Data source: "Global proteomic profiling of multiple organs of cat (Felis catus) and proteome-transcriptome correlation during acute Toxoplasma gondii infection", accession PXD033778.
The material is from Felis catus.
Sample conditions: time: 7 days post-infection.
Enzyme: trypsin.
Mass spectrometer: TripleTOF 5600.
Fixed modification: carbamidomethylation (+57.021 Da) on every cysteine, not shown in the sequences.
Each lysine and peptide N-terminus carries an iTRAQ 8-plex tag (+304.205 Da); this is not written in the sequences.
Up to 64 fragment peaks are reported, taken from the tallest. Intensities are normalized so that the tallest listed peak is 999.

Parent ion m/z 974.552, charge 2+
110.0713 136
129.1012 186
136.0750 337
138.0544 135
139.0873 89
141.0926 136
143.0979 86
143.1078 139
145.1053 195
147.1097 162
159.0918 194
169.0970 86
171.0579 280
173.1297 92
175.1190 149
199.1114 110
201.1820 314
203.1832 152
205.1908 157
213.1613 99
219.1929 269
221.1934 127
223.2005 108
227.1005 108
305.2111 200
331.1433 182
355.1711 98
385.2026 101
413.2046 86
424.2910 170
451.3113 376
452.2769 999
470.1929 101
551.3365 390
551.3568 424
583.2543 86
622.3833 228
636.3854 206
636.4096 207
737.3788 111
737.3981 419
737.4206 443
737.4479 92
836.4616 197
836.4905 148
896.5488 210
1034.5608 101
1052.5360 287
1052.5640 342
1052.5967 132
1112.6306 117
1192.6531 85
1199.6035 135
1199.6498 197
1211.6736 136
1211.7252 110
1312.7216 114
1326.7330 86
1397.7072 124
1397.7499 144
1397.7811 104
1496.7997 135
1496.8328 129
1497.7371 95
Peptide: FVADVTDFLGQK, almost certain
Theoretical neutral mass: 1947.0927 Da
Intensity explained: 38%
Cleavages seen: 9 of 11
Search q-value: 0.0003
Protein's organism: Felis catus
Observed mass: 1947.089 Da
Order not fixed by the main ion series: T6-D7, G10-Q11
What each peak is:
mz,ion
452.2769,b1
737.4206,b4
551.3568,b2
451.3113,y1
1052.5640,b7
622.3833,b3
896.5488,y5
636.4096,y3
424.2910,a1
836.4905,b5
1397.7499,y10
1211.6736,y8
1199.6035,b8
1496.8328,y11
1112.6306,y7
1312.7216,b9
1034.5608,b7-H2O
1326.7330,y9